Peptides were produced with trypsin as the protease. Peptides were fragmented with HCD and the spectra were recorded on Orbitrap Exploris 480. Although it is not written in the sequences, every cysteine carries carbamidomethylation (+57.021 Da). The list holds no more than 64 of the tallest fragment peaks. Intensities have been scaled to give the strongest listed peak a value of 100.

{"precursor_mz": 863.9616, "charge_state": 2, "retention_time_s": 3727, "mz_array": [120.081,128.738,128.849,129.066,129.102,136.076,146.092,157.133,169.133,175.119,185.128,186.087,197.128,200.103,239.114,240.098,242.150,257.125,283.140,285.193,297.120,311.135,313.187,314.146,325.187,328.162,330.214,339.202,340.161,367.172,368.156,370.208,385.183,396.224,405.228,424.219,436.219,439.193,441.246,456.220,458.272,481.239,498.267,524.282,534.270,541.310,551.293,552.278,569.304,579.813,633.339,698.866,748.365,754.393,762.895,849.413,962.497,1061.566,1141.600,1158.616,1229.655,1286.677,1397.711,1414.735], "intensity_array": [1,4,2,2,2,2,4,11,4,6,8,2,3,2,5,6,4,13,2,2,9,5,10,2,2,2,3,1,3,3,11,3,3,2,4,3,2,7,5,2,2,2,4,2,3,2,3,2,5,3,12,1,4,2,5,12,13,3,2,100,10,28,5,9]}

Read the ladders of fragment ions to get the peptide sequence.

A neutral mass of 1725.909 Da follows from the precursor at m/z 863.9616 with charge 2+.

Reading the y ions from the C-terminus, with water plus a proton (19.018) as the start:
y1 175.119: +156.101 = R
y3 405.228: +230.109 = maybe E + T, or M + V; order not shown
y4 534.270: +129.042 = E
y5 633.339: +99.069 = V
y6 748.365: +115.026 = D
y7 849.413: +101.048 = T
y8 962.497: +113.084 = L/I
y9 1061.566: +99.069 = V
y10 1158.616: +97.050 = P
y11 1229.655: +71.039 = A
y12 1286.677: +57.022 = G
y13 1414.735: +128.058 = Q
Step from the final y ion to the whole peptide (MH+): 312.18 = residues left unassigned

b ions read from the N-terminal end; the starting point is a proton (1.007):
b2 185.128: +184.121 = maybe A + L/I; order not shown
b3 313.187: +128.059 = Q
b4 441.246: +128.059 = Q
b5 498.267: +57.021 = G
b6 569.304: +71.037 = A

The steps fix [184.121]QQGAPVLTDVE[230.109]R, where a mass stands for residues that they leave open. I and L are not distinguished.

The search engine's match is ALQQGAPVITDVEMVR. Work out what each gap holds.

AL weighs 184.121, for the gap of 184.121.
MV weighs 230.109, for the gap of 230.109.
Whole peptide: calculated 1725.908 Da, measured 1725.909.

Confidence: almost certain
Fragment assignments:
129.07 int(GA)
157.13 a2
169.13 int(PV-CO)
175.12 y1
185.13 b2
186.09 int(QG)
197.13 int(PV)
242.15 int(LQ)
257.13 int(QQ)
285.19 a3
313.19 b3
314.15 int(QQG)
325.19 int(GAPV)
370.21 int(LQQ)
385.18 int(QQGA)
405.23 y3
424.22 b4-NH3
441.25 b4
481.24 b5-NH3
498.27 b5
534.27 y4
541.31 a6
551.29 b6-H2O
552.28 b6-NH3
569.30 b6
579.81 y10++
633.34 y5
698.87 y13-H2O++
748.37 y6
762.90 y14-H2O++
849.41 y7
962.50 y8
1061.57 y9
1141.60 y10-NH3
1158.62 y10
1229.66 y11
1286.68 y12
1397.71 y13-NH3
1414.74 y13